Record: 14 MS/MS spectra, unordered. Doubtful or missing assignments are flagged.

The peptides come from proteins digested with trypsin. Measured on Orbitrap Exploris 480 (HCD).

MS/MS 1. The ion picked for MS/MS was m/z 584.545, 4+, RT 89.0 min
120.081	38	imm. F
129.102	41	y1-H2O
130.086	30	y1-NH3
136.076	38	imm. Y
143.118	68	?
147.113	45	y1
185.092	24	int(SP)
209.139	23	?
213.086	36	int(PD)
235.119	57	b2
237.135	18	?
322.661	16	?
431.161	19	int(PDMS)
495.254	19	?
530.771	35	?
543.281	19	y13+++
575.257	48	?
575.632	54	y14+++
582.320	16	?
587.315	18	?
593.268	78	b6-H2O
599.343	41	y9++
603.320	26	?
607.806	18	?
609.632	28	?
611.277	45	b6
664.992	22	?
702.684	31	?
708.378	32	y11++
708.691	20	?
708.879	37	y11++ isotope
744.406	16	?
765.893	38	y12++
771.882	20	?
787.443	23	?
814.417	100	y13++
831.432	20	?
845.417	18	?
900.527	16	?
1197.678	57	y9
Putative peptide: PHTTSSPPDMSPFFLRQYVK
Posterior probability: 90%
Competing matches: n/a
Mods: none
Explained intensity: 61%
Backbone bonds with an ion: 7 of 19

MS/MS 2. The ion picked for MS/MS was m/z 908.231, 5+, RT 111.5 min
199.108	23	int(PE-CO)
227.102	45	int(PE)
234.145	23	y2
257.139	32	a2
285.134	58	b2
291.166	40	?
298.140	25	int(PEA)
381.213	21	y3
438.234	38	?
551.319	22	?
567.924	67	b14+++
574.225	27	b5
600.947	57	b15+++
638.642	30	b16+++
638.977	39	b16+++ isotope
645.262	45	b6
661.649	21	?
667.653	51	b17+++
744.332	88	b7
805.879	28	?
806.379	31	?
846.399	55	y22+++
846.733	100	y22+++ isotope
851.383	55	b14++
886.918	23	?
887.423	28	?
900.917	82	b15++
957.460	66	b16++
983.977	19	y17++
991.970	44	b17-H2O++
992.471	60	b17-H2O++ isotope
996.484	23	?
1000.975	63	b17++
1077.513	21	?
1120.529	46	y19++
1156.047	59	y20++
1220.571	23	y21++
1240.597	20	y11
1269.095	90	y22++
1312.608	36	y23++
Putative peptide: HFSSDAVPHPRFYC[Carbamidomethyl]VLSPEASE[Carbamidomethyl]DDLNRLDSVAC[Carbamidomethyl]DVLFSK
Posterior probability: 20%
Competing matches: HFSSDAVPHPRFYC[Carbamidomethyl]VLSPEASEDDLNRLDSVAC[Carbamidomethyl]DVLFSK[Carbamidomethyl] - 5%; HFSSDAVPHPRFYC[Carbamidomethyl]VLSPEASEDDLNRLDSVAC[Carbamidomethyl]D[Carbamidomethyl]VLFSK - 5%; something unlisted - 70%
The site of the modification is ambiguous.

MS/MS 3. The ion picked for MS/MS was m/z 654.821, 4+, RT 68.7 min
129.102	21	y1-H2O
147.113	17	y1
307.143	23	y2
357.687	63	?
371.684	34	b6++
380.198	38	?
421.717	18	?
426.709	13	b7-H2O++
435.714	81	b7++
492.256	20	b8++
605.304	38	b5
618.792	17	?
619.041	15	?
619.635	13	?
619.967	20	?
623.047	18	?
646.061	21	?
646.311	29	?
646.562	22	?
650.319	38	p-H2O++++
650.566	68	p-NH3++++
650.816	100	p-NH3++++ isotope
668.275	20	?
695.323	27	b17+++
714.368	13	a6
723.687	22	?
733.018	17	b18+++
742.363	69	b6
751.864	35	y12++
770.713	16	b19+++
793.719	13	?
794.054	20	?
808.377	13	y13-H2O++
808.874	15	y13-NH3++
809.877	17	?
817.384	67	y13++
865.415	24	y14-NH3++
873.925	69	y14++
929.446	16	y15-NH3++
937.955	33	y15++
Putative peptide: ADRVYHQLMGHRPQLENLLC[Carbamidomethyl]K with a calcium ion in place of two protons (+37.947 Da) (unlocalised)
Posterior probability: 40%
Competing matches: something unlisted - 60%

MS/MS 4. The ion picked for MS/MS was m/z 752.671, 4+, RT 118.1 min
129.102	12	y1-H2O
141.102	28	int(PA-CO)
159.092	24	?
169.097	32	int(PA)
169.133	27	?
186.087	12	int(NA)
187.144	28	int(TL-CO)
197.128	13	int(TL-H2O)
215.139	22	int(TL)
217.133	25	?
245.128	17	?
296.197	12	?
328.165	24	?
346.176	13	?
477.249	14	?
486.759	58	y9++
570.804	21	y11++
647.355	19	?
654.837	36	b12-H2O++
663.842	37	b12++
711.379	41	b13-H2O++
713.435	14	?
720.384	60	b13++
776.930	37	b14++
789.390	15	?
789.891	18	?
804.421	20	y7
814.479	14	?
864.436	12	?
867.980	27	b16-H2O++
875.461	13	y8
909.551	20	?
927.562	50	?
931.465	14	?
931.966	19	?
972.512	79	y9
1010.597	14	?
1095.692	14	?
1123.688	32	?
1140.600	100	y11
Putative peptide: ERNKNAAQELATLLLSLPAPASVQQQSK picked at isotope +2
Posterior probability: 90%
Competing matches: n/a
Mods: none
Explained intensity: 62%
Backbone bonds with an ion: 7 of 27

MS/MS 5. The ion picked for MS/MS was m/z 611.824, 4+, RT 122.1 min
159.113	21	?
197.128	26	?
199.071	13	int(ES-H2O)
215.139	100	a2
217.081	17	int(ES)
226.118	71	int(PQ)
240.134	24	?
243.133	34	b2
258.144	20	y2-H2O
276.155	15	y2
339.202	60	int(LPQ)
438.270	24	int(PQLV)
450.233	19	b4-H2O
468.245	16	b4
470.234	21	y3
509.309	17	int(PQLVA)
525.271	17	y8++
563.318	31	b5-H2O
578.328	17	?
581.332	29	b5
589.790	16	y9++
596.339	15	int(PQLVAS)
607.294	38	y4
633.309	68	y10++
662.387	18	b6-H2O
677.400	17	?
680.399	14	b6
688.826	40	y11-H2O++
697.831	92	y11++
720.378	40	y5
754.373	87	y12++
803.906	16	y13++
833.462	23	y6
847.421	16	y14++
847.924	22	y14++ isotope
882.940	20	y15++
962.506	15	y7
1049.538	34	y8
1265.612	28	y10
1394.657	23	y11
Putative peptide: ELPQLVASVIESESEILHH[Carbamidomethyl]EK
Posterior probability: 70%
Competing matches: something unlisted - 30%

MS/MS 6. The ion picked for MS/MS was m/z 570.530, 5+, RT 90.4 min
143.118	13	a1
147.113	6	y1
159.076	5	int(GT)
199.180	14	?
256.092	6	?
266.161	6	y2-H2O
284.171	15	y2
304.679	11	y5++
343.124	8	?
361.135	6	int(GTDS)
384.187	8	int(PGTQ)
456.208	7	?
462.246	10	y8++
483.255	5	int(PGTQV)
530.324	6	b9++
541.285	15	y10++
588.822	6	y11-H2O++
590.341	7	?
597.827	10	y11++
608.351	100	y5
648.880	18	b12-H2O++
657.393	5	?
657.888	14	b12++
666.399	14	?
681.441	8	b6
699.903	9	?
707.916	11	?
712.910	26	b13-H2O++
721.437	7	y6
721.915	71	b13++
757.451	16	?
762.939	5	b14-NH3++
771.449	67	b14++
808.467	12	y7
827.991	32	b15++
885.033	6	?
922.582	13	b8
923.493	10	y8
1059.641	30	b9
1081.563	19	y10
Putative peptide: [Carbamidomethyl]-LLRGLAIQHPGTQVLIGTDSIPNLHK
Posterior probability: 65%
Competing matches: something unlisted - 35%

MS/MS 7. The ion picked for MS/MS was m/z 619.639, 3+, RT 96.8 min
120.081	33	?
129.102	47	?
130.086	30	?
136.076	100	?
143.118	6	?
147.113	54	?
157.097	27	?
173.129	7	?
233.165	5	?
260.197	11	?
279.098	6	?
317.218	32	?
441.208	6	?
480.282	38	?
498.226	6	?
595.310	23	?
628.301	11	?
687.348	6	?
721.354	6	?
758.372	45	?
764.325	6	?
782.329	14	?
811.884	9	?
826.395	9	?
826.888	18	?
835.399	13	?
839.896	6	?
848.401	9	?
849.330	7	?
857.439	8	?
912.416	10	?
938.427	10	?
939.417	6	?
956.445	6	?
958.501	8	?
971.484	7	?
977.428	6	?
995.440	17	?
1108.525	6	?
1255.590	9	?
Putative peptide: no confident match

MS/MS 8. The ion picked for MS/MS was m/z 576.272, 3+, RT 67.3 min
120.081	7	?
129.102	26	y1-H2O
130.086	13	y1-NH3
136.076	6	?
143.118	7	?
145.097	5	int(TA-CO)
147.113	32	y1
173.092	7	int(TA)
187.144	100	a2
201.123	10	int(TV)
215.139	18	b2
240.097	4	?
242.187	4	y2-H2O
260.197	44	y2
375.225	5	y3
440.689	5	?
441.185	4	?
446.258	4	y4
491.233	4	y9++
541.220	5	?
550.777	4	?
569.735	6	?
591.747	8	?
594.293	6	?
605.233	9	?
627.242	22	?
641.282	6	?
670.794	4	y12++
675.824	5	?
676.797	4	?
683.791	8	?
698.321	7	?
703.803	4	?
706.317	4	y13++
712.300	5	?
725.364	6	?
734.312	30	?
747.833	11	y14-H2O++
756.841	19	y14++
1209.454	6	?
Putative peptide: TITAETEPAETVADLK, carrying a calcium ion in place of two protons (+37.947 Da) at an undetermined site
Posterior probability: 90%
Competing matches: n/a

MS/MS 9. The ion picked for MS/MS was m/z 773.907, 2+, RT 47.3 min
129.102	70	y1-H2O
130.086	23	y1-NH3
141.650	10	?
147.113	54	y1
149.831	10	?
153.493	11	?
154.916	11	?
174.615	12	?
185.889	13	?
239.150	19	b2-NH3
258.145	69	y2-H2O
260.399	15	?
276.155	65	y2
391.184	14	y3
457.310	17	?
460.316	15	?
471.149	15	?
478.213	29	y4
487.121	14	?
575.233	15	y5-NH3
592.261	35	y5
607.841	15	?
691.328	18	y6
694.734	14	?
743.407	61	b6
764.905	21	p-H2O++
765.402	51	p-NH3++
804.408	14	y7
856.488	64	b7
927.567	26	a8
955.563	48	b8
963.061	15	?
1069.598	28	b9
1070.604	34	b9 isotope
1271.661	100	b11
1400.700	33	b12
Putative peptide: VRTVTE[Carbamidomethyl]IVNSDEK
Posterior probability: 35%
Competing matches: [Carbamidomethyl]-VRTVTEIVNSDEK - 20%; something unlisted - 45%
The site of the modification is ambiguous.

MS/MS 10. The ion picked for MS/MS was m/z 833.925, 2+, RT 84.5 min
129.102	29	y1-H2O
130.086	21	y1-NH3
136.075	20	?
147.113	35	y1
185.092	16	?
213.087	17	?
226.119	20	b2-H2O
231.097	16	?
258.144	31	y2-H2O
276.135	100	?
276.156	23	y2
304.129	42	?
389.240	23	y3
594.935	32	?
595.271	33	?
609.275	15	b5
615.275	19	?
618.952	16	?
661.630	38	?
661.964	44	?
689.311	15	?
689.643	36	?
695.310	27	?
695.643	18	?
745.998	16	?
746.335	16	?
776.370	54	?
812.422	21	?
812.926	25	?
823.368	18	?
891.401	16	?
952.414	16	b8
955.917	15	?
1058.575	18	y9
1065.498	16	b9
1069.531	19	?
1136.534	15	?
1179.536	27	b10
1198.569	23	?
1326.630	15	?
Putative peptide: [Carbamyl]-SLNNHLDDLNVLEK
Posterior probability: 90%
Competing matches: n/a
Mods: carbamylation on the N-terminus
Explained intensity: 27%
Backbone bonds with an ion: 7 of 13

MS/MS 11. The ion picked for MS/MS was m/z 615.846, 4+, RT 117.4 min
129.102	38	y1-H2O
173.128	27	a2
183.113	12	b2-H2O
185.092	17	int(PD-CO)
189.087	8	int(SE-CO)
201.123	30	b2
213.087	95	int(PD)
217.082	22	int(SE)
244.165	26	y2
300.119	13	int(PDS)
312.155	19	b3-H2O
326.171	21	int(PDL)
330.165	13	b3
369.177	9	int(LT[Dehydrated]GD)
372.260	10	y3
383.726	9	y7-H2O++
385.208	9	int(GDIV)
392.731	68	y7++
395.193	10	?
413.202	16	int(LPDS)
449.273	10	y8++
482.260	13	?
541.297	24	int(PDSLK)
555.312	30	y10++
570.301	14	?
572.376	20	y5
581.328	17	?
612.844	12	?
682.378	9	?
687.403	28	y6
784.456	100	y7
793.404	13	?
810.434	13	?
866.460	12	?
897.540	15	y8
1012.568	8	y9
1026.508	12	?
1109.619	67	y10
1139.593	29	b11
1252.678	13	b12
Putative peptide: ISEIQSILT[Dehydrated]GDIVPDLPDSLKPK
Posterior probability: 35%
Competing matches: ISEIQSILTGD[Dehydrated]IVPDLPDSLKPK - 25%; ISEIQS[Dehydrated]ILTGDIVPDLPDSLKPK - 20%; something unlisted - 20%
The site of the modification is ambiguous.

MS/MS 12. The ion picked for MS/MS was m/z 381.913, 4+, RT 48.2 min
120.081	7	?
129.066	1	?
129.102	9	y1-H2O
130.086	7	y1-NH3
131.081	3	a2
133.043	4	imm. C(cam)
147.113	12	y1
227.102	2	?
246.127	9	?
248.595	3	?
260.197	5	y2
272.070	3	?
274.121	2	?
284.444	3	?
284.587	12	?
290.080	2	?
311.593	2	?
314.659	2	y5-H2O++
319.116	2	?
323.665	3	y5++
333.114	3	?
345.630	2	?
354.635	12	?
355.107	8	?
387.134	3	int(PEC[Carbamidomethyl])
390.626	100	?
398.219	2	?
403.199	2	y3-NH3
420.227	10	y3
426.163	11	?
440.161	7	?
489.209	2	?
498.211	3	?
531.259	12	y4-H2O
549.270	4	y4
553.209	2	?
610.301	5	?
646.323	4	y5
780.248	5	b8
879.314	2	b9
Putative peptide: ASAQGDPDVPEC[Carbamidomethyl]LK, carrying a calcium ion in place of two protons (+37.947 Da) at an undetermined site
Posterior probability: 40%
Competing matches: something unlisted - 60%

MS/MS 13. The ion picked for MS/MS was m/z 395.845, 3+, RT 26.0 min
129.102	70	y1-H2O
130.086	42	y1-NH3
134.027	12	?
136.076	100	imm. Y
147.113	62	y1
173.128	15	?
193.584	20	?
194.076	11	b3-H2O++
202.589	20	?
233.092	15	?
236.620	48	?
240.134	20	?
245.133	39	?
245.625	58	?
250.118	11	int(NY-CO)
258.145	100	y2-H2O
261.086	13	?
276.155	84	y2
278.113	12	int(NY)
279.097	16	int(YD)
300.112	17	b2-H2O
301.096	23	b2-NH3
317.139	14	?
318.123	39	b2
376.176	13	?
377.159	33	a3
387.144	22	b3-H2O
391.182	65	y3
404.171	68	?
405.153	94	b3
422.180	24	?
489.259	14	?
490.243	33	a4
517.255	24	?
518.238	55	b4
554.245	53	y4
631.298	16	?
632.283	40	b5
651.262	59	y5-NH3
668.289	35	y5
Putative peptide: C[Carbamidomethyl]R[Deamidated]SINYDEK
Posterior probability: 35%
Competing matches: C[Carbamidomethyl]RSIN[Deamidated]YDEK - 35%; something unlisted - 30%
The site of the modification is ambiguous.

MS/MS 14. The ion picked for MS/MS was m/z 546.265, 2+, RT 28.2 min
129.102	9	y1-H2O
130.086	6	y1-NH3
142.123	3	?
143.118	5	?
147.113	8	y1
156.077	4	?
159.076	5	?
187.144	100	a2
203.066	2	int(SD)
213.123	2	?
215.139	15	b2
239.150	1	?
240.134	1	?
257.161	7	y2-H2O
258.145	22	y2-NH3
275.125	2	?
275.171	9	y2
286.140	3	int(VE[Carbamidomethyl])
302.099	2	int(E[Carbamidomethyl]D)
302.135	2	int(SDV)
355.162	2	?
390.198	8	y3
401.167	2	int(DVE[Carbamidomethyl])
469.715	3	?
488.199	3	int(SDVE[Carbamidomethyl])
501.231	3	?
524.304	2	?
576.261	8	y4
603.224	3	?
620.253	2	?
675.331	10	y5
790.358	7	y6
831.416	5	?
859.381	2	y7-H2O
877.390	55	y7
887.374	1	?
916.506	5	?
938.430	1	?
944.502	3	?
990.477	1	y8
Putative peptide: TLSDVE[Carbamidomethyl]DQK
Posterior probability: 75%
Competing matches: something unlisted - 25%